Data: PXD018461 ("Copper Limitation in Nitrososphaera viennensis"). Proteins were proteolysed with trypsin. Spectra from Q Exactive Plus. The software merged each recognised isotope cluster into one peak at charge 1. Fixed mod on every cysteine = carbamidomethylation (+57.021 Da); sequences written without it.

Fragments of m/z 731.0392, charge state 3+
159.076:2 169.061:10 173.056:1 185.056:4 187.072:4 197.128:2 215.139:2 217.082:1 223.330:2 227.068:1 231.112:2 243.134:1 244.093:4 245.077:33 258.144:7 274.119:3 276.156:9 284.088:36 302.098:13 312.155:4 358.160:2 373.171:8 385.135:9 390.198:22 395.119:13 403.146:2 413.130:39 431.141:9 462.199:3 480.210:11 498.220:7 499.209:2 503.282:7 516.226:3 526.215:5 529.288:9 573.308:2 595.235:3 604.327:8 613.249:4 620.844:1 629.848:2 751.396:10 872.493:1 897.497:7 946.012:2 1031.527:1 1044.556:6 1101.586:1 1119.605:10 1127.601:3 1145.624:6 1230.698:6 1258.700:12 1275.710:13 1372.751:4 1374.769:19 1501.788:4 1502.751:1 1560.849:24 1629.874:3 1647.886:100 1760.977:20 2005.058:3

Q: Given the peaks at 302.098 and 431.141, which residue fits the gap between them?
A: Taking the difference yields 129.043, in agreement with glutamate (E), residue mass 129.043.

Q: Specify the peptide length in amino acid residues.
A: It contains 19 residues.

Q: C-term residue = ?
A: Lysine, symbol K.

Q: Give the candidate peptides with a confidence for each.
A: EGDEISWVRPTGIFTINEK [0.99]

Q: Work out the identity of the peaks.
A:
ion	m/z
a2	159.076
b2-H2O	169.061
int(GD)	173.056
b2	187.072
int(TI-H2O)	197.128
int(TI)	215.139
int(DE-CO)	217.082
int(DE-H2O)	227.068
int(EI)	243.134
int(NE)	244.093
int(DE)	245.077
y2-H2O	258.144
int(SW)	274.119
y2	276.156
b3-H2O	284.088
b3	302.098
int(DEI)	358.160
y3-NH3	373.171
y3	390.198
a4	403.146
b4-H2O	413.130
b4	431.141
y4	503.282
b5-H2O	526.215
int(SWVR)	529.288
y5	604.327
b6-H2O	613.249
y11-NH3^2+	629.848
y6	751.396
y18^2+	1031.527
y10-H2O	1101.586
y10	1119.605
y11	1275.710
y12	1374.769
y13	1560.849
y14-H2O	1629.874
y14	1647.886
y15	1760.977
y17	2005.058

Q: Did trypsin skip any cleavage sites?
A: Missed sites: 0.